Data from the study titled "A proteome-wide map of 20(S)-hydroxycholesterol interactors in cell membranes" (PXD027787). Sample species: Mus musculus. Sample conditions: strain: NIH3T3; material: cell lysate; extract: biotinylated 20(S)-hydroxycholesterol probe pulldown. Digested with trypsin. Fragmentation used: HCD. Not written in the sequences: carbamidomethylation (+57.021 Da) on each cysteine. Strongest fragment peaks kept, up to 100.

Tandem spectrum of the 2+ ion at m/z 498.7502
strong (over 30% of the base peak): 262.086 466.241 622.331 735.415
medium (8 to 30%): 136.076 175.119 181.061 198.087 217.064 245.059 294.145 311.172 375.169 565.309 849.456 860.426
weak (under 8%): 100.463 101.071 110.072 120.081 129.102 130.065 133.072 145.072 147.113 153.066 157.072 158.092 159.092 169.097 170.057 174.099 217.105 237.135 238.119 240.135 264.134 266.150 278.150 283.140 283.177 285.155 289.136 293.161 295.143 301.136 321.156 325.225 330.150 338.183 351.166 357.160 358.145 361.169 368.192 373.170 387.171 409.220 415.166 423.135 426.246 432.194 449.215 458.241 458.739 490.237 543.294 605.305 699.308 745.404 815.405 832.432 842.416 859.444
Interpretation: M[+15.9949]NLGVGAYR
Conf.: 0.99
Modified residues: oxidation on M1 | Calculated mass: 995.4859 Da | Error: -0.0 ppm | Explained intensity: 69% | Bonds covered: 8 of 8 | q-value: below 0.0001 | Taxon: Mus musculus | Neutral mass: 995.486 Da | Order not fixed by the main ion series: none
Annotated peaks: 622.331 (y6), 466.241 (y4), 735.415 (y7), 262.086 (b2), 565.309 (y5), 375.169 (b3), 175.119 (y1), 311.172 (b3-CH4SO), 198.087 (b2-CH4SO), 136.076 (imm(Y)), 849.456 (y8), 245.059 (b2-NH3), 321.156 (y2-NH3), 338.183 (y2), 832.432 (y8-NH3), 358.145 (b3-NH3), 409.220 (y3), 490.237 (precursor-NH3++), 415.166 (b4-NH3), 357.160 (b3-H2O), 449.215 (y4-NH3), 368.192 (b4-CH4SO), 605.305 (y6-NH3), 285.155 (internal NLG), 432.194 (b4), 158.092 (y1-NH3)